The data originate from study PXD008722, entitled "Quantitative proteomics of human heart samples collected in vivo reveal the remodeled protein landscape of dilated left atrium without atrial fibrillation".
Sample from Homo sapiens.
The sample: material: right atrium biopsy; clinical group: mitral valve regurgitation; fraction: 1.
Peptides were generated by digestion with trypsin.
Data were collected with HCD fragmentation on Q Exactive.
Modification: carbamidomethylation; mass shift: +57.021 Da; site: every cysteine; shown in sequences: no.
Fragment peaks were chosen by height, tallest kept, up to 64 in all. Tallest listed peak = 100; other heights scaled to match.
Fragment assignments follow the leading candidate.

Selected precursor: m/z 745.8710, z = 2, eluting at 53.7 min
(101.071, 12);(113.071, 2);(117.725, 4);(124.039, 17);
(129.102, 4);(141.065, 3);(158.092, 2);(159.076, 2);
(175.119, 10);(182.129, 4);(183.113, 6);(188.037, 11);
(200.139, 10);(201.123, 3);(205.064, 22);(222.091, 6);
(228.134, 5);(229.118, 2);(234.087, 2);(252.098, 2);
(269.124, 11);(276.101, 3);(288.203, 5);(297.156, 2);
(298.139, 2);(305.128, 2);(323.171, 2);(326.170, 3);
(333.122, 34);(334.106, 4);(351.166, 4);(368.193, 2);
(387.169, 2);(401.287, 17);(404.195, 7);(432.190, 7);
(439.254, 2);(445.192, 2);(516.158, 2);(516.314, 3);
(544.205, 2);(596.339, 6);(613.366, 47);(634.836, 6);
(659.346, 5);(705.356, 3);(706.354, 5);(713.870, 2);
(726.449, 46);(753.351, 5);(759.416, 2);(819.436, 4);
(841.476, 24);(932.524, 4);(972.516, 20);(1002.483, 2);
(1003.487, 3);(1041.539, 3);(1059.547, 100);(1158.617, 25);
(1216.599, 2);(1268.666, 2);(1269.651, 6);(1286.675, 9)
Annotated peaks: 175.119 y1, 288.203 y2, 401.287 y3, 516.314 y4, 613.366 y5, 726.449 y6, 841.476 y7, 972.516 y8, 1059.547 y9, 1158.617 y10, 1286.675 y11, 205.064 b2, 333.122 b3, 432.190 b4, 158.092 y1-NH3, 596.339 y5-NH3, 1041.539 y9-H2O, 1268.666 y11-H2O, 1269.651 y11-NH3, 634.836 y11-H2O²⁺, 141.065 b2-CH4SO, 269.124 b3-CH4SO, 368.193 b4-CH4SO, 305.128 a3, 404.195 a4, 713.870 precursor-CH4SO²⁺, 200.139 QV-CO internal, 201.123 DI-CO internal, 228.134 QV internal, 229.118 DI internal, 276.101 M(ox)Q internal, 326.170 DIP internal, 334.106 SMD internal, 439.254 IPDI internal, 101.071 immonium Q
Candidate: GM(ox)QVSMDIPDILR 0.99
Modifications: oxidation on M2
Theoretical neutral mass: 1489.7269 Da
Error: +0.4 ppm
Explained intensity: 80%
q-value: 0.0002
Stretches of unproven order: G1-M2